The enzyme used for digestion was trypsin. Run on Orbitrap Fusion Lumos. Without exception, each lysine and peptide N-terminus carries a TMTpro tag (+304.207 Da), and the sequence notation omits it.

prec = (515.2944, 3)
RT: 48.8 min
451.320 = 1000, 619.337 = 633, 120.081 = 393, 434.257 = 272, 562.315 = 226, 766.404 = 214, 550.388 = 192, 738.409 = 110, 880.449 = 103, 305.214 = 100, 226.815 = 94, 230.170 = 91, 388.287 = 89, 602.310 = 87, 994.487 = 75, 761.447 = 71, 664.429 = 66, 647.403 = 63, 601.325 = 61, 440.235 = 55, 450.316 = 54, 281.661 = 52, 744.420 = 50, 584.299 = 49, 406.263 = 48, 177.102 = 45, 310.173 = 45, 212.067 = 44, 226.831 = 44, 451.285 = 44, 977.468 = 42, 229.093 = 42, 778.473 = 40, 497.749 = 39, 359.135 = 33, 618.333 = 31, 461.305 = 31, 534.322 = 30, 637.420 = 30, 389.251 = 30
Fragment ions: F immonium (120.081) | NN internal (229.093) | whole tag (305.214) | a1 (406.263) | b1 (434.257) | y1 (451.320) | a2 (534.322) | y2 (550.388) | b2 (562.315) | b3-H2O (601.325) | b3-NH3 (602.310) | b3 (619.337) | y3-NH3 (647.403) | y3 (664.429) | a4 (738.409) | y4-NH3 (761.447) | b4 (766.404) | y4 (778.473) | b5 (880.449) | b6-NH3 (977.468) | b6 (994.487)
Matches:
1. EQGFNNVK: 0.99
Monoisotopic mass: 1542.8651 Da; Precursor mass error: -2.4 ppm; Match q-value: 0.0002